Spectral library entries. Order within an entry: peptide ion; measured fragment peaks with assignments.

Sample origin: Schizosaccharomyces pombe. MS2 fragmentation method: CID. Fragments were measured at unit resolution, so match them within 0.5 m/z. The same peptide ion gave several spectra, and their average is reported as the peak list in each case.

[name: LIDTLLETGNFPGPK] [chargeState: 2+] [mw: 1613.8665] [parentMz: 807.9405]
m/z (Th);INTENSITY %;ion
398.30;86;y4
443.30;16;b4
538.40;17;b5-H2O
545.40;39;y5
556.40;37;b5
638.70;12;
651.50;19;b6-H2O
659.40;36;y6
669.40;36;b6
685.30;19;
686.40;15;
693.90;12;
708.30;12;
716.40;100;y7
717.50;21;y7 13C
734.00;13;
742.60;14;
746.50;13;
750.50;12;
754.20;16;
755.30;24;
761.40;13;
763.90;16;
767.30;16;
768.40;15;
769.60;15;
772.20;58;
773.20;30;
774.10;15;
775.50;15;
776.80;27;
777.90;21;
780.50;35;b7-H2O
781.80;56;
785.80;28;
790.20;85;
791.60;20;
792.90;26;
794.50;19;
795.80;51;
798.70;68;
799.30;39;p-H2O++
881.60;29;b8-H2O
882.90;13;
899.40;38;b8
900.50;12;b8 13C
928.50;20;y9-H2O or a9
929.20;14;
938.50;16;b9-H2O
946.40;84;y9
947.40;23;y9 13C
956.50;17;b9
1008.80;12;
1041.30;19;
1042.60;16;y10-NH3 or a10
1052.50;13;b10-H2O
1059.50;96;y10
1060.60;35;y10 13C
1070.60;26;b10
1172.70;14;y11
1199.50;22;
1200.60;21;
1217.60;78;b11
1218.50;29;b11 13C
$$$$
Posterior probability: 99%

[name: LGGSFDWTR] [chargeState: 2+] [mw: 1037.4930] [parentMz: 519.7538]
m/z (Th);INTENSITY %;ion
170.90;15;
175.10;8;y1
228.10;9;b3
242.10;5;
252.10;6;
269.20;4;
276.40;25;
281.10;23;
297.00;7;
300.00;12;
301.20;4;
315.20;14;b4
357.10;6;
370.20;6;
372.10;7;
387.10;9;
388.20;5;
389.40;5;
390.10;5;
397.20;6;
400.40;8;
405.20;16;
406.20;4;
416.10;6;
425.70;32;y7-H2O++
434.40;19;
435.30;8;
439.40;6;
442.80;4;
444.10;18;
445.20;5;
454.10;11;
456.10;15;
462.20;79;b5 or y3
463.30;22;
470.20;6;
472.00;7;
474.50;8;
483.20;10;
484.30;11;
489.80;9;
493.40;6;
555.50;7;
559.10;11;
577.30;100;y4
578.40;12;y4 13C
647.40;8;
669.60;4;
683.30;21;
694.60;5;
712.70;4;
724.30;79;y5
725.30;17;y5 13C
745.20;8;
763.40;14;b7
811.40;21;y6
846.40;6;b8-H2O
850.40;6;y7-H2O
863.30;5;
868.40;68;y7
869.40;18;y7 13C
906.90;9;
925.40;64;y8
926.30;20;y8 13C
$$$$
Posterior probability: 99%

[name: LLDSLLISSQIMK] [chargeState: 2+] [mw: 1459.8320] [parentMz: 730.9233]
m/z (Th);INTENSITY %;ion
278.10;16;y2
391.30;10;y3
429.30;11;b4
497.60;9;
519.30;14;y4
541.80;12;
542.30;20;b5
599.50;16;
606.40;59;y5
611.20;9;
612.30;10;
617.10;10;
637.30;13;b6-H2O
641.70;11;
648.20;13;
655.30;43;b6
664.30;12;
669.70;12;
675.20;9;
678.40;15;
681.60;11;
684.20;10;
685.50;13;
689.10;24;
691.00;17;
693.30;100;y6
694.40;19;y6 13C
695.70;42;
696.90;11;
698.60;14;
699.20;10;
704.50;10;
750.50;13;b7-H2O
768.30;31;b7
769.70;20;
806.40;68;y7
807.40;11;y7 13C
809.40;10;
824.70;9;
830.20;9;
837.00;16;
851.30;10;
855.20;38;b8
862.50;11;
864.40;11;
870.80;11;
879.90;17;
881.90;11;
898.90;12;
899.80;9;
908.40;13;
919.40;61;y8
924.20;18;
956.50;11;
972.60;11;
1009.30;9;
1070.10;19;
1119.50;10;y10
1165.30;9;
1181.50;10;
1183.30;32;
1234.50;13;y11
1296.60;9;b12-H2O
1314.50;35;b12
$$$$
Posterior probability: 99%

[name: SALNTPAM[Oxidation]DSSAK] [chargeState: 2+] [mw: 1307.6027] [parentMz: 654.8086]
m/z (Th);INTENSITY %;ion
272.10;2;b3
299.60;1;
329.20;2;
386.20;3;b4
392.30;2;y4
424.90;1;
451.40;3;
452.20;2;
453.20;2;
462.70;2;
469.30;7;b5-H2O
470.30;5;
487.20;7;b5
507.50;3;
510.20;13;y10-H2O++
510.90;4;
519.60;3;
545.20;1;
556.20;1;
567.00;20;y11-H2O++
575.80;14;y11++
590.30;2;
596.30;2;
600.20;2;
603.00;1;
605.30;2;
611.90;1;
613.90;4;
618.30;3;
619.40;4;
621.40;2;
623.80;2;
628.20;3;
630.60;2;
636.30;14;y6-H2O
637.10;19;
638.30;2;
645.90;100;p-H2O++
646.90;10;
725.50;2;
822.40;52;y8
823.40;12;y8 13C
923.40;21;y9
924.40;6;y9 13C
1019.50;3;y10-H2O
1020.60;3;
1021.50;1;
1037.40;10;y10
1038.50;4;y10 13C
1144.70;1;
1145.60;2;
$$$$
Posterior probability: 99%